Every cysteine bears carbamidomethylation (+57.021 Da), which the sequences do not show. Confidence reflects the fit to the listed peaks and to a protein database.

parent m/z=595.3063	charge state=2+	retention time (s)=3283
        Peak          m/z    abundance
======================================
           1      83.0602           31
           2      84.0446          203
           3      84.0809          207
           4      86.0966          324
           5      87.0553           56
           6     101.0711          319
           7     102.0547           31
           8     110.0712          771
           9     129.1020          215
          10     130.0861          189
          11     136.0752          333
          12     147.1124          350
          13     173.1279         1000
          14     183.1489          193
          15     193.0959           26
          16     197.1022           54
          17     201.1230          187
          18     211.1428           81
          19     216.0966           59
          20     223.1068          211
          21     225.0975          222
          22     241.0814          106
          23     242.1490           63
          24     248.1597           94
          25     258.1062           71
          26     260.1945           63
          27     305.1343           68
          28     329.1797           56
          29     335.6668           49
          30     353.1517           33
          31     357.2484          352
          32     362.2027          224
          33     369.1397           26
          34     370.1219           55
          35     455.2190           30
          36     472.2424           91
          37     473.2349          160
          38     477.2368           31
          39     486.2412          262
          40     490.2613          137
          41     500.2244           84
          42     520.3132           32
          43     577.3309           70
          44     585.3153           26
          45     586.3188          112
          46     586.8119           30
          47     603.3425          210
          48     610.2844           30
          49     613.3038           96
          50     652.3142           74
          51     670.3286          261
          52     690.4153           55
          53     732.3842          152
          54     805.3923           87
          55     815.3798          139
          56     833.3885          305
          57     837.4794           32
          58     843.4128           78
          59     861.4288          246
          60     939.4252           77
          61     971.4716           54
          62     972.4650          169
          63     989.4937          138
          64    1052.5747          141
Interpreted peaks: y1 +K at 147.1124, y2 +T at 248.1597, y3 +N at 362.2027, y4 +Q at 490.2613, y5 +L at 603.3425, y6 +E at 732.3842, y7 +E at 861.4288, y8 +Q at 989.4937, b2 +SL at 201.1230, b3 +Q at 329.1797, y1-H2O at 129.1020, y1-NH3 at 130.0861, y4-NH3 at 473.2349, y5-NH3 at 586.3188, y7-H2O at 843.4128, y8-H2O at 971.4716, y8-NH3 at 972.4650, y8-H2O²⁺ at 486.2412, a2 at 173.1279, internal NT at 216.0966, internal LQ at 242.1490, internal QE at 258.1062, imm(E-H2O) at 84.0446, imm(K-NH3) at 84.0809, imm(L/I) at 86.0966, imm(N) at 87.0553, imm(Q) at 101.0711, imm(E) at 102.0547
Hits: {"SLQEELQNTK": "99%"}
Error: -0.5 ppm
Share of listed intensity explained: 55%
Backbone bonds with an ion: 8 of 9
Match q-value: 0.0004
Species: Mytilus edulis
Order not shown by the fragments: S1-L2
Probably mixed in: HSQFIGYPIK, 2+, precursor 595.32. Ions: b2 at 225.0975, y2 at 260.1945, y3 at 357.2484, b4 at 500.2244, y4 at 520.3132, y5 at 577.3309, b5 at 613.3038, b6 at 670.3286, y6 at 690.4153, b7 at 833.3885, y7 at 837.4794, y9 at 1052.5747

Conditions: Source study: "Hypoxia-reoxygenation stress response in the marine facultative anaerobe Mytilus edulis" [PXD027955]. The specimen is from Mytilus edulis. Experimental condition: material: digestive gland mitochondria; extract: phosphoprotein enrichment; treatment: normoxic control. Cleavage enzyme: trypsin. Instrument used: Q Exactive.